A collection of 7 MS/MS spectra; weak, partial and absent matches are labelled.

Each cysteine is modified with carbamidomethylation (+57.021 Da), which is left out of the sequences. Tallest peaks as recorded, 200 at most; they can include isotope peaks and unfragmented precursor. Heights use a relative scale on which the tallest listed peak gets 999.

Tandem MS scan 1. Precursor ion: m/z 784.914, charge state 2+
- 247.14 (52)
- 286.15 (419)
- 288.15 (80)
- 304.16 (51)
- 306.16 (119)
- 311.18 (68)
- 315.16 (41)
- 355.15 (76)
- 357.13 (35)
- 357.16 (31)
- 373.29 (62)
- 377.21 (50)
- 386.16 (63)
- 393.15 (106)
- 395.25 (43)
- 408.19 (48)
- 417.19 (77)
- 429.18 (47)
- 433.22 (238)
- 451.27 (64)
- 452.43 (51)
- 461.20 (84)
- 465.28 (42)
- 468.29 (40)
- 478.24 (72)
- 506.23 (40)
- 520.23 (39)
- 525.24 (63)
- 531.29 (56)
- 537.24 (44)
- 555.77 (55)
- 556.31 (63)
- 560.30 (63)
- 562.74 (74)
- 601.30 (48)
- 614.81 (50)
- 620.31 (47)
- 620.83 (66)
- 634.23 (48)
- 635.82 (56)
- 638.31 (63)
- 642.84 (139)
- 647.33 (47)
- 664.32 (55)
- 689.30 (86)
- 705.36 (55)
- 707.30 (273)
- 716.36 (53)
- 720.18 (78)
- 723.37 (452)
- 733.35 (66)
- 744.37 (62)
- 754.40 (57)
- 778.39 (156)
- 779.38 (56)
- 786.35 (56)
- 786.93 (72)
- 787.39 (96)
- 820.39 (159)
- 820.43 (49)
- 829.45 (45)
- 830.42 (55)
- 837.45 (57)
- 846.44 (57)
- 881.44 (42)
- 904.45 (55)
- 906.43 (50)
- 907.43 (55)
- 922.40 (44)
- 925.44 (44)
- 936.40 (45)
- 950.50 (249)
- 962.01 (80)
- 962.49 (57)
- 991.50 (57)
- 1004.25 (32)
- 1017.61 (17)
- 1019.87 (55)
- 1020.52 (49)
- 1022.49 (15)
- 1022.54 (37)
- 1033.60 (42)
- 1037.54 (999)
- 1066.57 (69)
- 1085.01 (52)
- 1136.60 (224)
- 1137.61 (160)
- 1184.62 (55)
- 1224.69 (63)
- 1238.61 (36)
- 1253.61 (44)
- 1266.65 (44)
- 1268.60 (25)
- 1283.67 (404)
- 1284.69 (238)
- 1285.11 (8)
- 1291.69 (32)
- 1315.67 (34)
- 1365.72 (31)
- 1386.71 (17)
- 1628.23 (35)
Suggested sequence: VWFVSNIDGT[-18.0106]HIAK (0.45); else VWFVSNID[-18.0106]GTHIAK (0.35); else something unlisted (0.20)
The fragments leave the site open.
What each peak is, taking the likeliest candidate: 1037.54 [y10], 723.37 [y7], 286.15 [b2], 1283.67 [y12], 950.50 [y9], 433.22 [b3], 1136.60 [y11], 1137.61 [y11 13C], 393.15 [int DGT[-18.0106]H], 733.35 [b6], 451.27 [y4-17], 560.30 [y11-17(2+)], 846.44 [b7], 705.36 [y7-18], 1020.52 [y10-17], 601.30 [b5-18], 1266.65 [y12-17], 315.16 [int SNI], 468.29 [y4], 1238.61 [b11]

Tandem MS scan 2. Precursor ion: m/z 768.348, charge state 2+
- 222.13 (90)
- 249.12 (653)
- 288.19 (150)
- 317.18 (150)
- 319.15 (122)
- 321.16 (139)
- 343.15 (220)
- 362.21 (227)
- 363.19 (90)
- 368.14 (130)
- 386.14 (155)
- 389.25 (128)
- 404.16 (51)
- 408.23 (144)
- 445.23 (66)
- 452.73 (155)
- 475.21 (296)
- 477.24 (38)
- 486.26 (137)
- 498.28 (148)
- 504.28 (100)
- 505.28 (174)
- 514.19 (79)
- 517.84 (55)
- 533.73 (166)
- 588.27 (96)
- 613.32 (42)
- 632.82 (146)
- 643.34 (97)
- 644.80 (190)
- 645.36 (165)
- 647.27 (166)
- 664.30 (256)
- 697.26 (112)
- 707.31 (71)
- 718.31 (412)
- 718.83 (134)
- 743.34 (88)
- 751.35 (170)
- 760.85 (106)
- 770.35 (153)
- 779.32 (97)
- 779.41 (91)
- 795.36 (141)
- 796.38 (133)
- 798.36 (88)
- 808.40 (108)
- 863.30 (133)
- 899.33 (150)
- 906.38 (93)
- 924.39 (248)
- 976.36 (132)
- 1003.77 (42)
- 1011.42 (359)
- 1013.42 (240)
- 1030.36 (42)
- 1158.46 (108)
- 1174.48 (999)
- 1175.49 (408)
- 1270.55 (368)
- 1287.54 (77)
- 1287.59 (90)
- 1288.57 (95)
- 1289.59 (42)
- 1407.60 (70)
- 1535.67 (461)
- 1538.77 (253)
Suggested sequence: TFLYSEMCN[+0.9840]KNK (0.85); else TFLYSEMCNKN[+0.9840]K (0.10)
The fragments leave the site open.
What each peak is, taking the likeliest candidate: 1174.48 [y9], 249.12 [b2], 1175.49 [y9 13C], 1270.55 [y10-17], 1011.42 [y8], 664.30 [y5], 924.39 [y7], 362.21 [b3], 647.27 [y5-17], 795.36 [y6], 389.25 [y3], 504.28 [y4], 906.38 [y7-18], 1287.59 [y10]

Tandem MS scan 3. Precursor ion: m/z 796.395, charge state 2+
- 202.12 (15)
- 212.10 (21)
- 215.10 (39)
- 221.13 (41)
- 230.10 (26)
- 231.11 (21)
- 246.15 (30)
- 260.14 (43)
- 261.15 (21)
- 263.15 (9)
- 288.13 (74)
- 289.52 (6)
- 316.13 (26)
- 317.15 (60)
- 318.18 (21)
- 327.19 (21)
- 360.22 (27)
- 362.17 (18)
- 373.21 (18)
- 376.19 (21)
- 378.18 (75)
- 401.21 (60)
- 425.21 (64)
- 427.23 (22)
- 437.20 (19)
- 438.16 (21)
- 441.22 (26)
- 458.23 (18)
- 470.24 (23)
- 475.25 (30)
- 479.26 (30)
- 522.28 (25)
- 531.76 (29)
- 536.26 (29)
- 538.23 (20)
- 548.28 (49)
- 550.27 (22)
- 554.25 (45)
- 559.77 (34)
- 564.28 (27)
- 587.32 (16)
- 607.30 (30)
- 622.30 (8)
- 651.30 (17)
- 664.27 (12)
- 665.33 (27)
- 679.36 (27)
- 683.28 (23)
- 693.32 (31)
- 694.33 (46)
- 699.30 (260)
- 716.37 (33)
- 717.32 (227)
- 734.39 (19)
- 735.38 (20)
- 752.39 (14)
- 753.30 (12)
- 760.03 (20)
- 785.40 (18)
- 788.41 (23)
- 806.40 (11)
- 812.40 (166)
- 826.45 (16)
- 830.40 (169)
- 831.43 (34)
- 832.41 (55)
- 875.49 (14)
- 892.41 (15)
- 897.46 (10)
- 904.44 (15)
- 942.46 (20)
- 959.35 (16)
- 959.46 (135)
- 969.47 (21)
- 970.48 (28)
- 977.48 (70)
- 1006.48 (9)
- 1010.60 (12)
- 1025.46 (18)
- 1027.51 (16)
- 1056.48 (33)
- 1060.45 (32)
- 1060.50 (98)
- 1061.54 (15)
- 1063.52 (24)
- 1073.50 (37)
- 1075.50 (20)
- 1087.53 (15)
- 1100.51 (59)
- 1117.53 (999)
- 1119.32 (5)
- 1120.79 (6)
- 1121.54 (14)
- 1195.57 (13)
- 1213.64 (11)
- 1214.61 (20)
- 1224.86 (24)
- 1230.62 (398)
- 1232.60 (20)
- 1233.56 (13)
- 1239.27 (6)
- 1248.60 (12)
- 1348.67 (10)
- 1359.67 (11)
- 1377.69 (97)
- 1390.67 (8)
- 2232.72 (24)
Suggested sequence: unidentified

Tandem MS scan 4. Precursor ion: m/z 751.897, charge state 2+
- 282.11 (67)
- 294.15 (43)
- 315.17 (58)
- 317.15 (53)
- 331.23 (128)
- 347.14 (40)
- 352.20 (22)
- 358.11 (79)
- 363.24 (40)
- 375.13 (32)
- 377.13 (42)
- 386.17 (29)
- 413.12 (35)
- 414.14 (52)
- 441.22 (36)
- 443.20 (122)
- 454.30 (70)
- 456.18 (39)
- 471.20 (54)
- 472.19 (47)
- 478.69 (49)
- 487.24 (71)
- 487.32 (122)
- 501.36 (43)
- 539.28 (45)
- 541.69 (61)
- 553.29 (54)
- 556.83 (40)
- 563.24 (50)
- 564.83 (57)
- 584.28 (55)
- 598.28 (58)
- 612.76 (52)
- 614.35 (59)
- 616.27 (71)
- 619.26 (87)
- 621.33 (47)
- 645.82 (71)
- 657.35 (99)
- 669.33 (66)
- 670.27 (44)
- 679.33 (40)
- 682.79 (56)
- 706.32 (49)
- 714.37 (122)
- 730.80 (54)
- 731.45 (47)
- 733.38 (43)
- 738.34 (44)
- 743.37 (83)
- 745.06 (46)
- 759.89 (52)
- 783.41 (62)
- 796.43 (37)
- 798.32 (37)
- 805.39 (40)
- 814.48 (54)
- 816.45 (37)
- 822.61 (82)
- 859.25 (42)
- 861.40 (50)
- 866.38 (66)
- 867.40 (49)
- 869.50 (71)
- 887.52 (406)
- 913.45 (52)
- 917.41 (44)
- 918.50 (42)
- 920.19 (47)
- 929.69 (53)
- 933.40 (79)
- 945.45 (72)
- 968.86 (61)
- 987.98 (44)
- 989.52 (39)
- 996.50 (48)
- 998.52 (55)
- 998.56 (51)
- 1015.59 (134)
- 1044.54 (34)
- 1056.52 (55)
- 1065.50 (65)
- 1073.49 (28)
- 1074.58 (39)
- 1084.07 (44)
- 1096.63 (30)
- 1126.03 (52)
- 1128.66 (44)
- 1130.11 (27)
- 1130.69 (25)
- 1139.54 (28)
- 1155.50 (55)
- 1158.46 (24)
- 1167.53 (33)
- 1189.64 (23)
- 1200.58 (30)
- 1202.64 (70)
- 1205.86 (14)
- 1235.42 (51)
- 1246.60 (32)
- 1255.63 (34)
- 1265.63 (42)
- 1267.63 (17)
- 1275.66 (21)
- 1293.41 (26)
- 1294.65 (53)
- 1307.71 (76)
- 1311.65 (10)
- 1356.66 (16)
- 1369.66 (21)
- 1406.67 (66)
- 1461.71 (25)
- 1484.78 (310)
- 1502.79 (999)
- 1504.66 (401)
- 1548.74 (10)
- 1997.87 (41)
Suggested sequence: QN[+0.9840]MLQGTEIGVLAK (0.55); else Q[+0.9840]NMLQGTEIGVLAK (0.20); else something unlisted (0.25)
The fragments leave the site open.
What each peak is, taking the likeliest candidate: 1502.79 [parent], 887.52 [y9], 1015.59 [y10], 331.23 [y3], 487.32 [y5], 358.11 [b3-17], 869.50 [y9-18], 616.27 [b5], 564.83 [y11(2+)], 998.56 [y10-17], 1128.66 [y11], 347.14 [a3], 375.13 [b3], 1073.49 [b10], 1267.63 [b12-18]

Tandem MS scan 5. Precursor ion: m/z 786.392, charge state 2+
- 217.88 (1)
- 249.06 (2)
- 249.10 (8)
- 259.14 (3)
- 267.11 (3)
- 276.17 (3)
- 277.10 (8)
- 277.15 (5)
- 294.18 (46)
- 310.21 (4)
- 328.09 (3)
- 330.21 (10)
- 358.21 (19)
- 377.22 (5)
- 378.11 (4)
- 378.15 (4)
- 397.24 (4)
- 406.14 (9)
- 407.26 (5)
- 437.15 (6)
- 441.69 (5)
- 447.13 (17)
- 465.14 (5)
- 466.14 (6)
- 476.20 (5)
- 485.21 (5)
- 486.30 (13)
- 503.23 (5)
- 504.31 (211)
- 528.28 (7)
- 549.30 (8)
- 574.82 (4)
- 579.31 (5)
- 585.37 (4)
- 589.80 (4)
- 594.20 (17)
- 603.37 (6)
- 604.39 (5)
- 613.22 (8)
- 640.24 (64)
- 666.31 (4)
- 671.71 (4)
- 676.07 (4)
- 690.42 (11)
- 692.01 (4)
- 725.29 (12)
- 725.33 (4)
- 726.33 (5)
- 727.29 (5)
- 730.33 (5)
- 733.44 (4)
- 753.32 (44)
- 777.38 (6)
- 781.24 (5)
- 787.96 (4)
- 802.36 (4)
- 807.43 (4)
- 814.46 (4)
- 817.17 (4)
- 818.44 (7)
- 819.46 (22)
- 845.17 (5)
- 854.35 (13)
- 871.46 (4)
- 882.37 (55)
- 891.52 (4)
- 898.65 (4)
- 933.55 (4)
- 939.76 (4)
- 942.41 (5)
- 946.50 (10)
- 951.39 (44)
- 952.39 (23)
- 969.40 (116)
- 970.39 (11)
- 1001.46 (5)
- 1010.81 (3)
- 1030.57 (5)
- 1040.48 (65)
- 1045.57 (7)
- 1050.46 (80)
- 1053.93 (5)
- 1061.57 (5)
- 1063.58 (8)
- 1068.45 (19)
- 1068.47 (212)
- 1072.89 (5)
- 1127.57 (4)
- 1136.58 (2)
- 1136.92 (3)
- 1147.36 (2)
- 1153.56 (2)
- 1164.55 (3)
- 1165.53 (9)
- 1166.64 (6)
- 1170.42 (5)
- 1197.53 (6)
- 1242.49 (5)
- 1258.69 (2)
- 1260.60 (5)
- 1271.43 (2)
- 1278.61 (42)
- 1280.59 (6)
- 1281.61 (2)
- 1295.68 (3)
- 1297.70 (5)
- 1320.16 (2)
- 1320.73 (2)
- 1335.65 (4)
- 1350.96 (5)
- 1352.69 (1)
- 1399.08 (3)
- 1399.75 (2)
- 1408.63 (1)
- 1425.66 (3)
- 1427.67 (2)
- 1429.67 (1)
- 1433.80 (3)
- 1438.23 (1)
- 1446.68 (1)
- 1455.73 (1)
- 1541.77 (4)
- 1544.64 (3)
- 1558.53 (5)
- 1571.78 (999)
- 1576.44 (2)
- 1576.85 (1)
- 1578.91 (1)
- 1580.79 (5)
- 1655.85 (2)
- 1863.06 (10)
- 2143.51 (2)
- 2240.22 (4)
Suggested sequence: M[+15.9949]FES[-18.0106]FIESVPLFK (0.45); else M[+15.9949]FE[-18.0106]SFIESVPLFK (0.40); else something unlisted (0.15)
The fragments leave the site open.
What each peak is, taking the likeliest candidate: 1571.78 [parent], 1068.47 [b9], 504.31 [y4], 969.40 [b8], 1050.46 [b9-18], 1040.48 [a9], 640.24 [b5], 882.37 [b7], 294.18 [y2], 951.39 [b8-18], 753.32 [b6], 1278.61 [b11], 952.39 [b8-18 13C], 819.46 [y7], 358.21 [int PLF], 486.30 [y4-18], 690.42 [y6], 406.14 [b3-18], 1165.53 [b10], 277.10 [b2-18], 777.38 [parent-18(2+)], 1260.60 [b11-18], 277.15 [y2-17], 407.26 [y3], 574.82 [y10(2+)], 725.33 [a6], 276.17 [y2-18], 1425.66 [b12]

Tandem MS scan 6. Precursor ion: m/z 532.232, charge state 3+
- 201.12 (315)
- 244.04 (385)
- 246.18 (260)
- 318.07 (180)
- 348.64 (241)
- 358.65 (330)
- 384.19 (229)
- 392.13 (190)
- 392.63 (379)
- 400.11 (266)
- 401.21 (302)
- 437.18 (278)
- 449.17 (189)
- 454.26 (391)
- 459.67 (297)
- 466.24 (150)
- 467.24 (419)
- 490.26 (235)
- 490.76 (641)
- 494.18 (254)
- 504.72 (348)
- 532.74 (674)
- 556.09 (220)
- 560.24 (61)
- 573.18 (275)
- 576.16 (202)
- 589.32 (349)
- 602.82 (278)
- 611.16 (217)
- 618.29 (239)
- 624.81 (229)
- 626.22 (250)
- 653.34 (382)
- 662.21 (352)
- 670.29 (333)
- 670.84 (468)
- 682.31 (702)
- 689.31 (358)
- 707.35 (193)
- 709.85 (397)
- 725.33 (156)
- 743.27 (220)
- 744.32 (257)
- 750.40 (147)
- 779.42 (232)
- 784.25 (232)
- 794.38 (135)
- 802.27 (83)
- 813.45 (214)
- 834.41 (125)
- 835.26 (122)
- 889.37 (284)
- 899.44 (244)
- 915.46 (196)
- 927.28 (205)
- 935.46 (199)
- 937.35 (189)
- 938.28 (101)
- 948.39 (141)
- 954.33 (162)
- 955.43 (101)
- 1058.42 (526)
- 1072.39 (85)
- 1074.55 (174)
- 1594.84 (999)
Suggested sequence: ACDGEEVQCKN[+0.9840]GVK (0.60); else something unlisted (0.40)
What each peak is: 682.31 [y12(2+)], 467.24 [y8(2+)], 662.21 [b6], 246.18 [y2], 624.81 [y11(2+)], 743.27 [b7-18], 834.41 [y7]

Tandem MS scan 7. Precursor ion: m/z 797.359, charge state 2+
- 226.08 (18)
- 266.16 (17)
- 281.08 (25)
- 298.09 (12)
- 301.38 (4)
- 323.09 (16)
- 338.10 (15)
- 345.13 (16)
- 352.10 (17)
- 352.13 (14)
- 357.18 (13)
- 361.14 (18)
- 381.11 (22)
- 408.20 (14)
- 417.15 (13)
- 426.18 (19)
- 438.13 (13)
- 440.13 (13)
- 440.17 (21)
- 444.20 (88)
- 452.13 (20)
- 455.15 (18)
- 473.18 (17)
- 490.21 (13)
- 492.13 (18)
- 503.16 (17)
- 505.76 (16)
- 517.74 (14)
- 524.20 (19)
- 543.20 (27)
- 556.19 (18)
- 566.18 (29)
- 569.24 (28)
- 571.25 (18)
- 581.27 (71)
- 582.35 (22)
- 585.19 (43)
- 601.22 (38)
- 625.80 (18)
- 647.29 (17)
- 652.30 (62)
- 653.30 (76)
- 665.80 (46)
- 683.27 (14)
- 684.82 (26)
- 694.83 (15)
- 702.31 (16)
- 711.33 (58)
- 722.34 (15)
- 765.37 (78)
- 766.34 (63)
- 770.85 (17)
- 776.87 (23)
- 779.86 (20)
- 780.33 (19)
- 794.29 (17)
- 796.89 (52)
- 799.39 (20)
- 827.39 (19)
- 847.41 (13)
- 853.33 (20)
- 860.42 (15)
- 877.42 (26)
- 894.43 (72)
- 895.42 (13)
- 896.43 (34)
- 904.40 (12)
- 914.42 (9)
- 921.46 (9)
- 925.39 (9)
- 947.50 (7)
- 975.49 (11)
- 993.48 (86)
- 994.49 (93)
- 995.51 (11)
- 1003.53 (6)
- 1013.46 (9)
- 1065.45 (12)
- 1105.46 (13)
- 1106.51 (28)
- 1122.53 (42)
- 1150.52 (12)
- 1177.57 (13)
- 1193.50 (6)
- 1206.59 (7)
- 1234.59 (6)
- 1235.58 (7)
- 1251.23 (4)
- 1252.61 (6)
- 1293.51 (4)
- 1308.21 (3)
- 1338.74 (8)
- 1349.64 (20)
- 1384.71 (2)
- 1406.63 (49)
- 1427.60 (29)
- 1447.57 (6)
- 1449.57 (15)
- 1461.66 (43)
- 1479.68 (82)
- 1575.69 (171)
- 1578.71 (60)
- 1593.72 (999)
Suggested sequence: N[+0.9840]GGNQEVEIAHCHK (0.80); else NGGN[+0.9840]QEVEIAHCHK (0.10)
The fragments leave the site open.
What each peak is, taking the likeliest candidate: 444.20 [y3], 993.48 [y8], 765.37 [y6], 894.43 [y7], 581.27 [y4], 652.30 [y5], 711.33 [y12(2+)], 1461.66 [y13-17], 1122.53 [y9], 601.22 [b6], 625.80 [y10(2+)], 455.15 [b5-17], 266.16 [y2-18], 683.27 [b7-17], 1150.52 [b11], 975.49 [y8-18], 925.39 [b9-17], 1013.46 [b10], 1447.57 [b13], 1293.51 [b12-17]

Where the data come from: Biological source: Mus musculus. The study asks how loss of the transmembrane protein TMEM232 causes immotile, malformed sperm and male infertility in mice. Sperm from caudal epididymides of three Tmem232 knockout and three wild-type adult mice were compared by TMT-labelled quantitative proteomics. The proteins underwent trypsin digestion. The mass spectrometer was timsTOF Pro. Note that fragments of known charge are reported as if singly charged.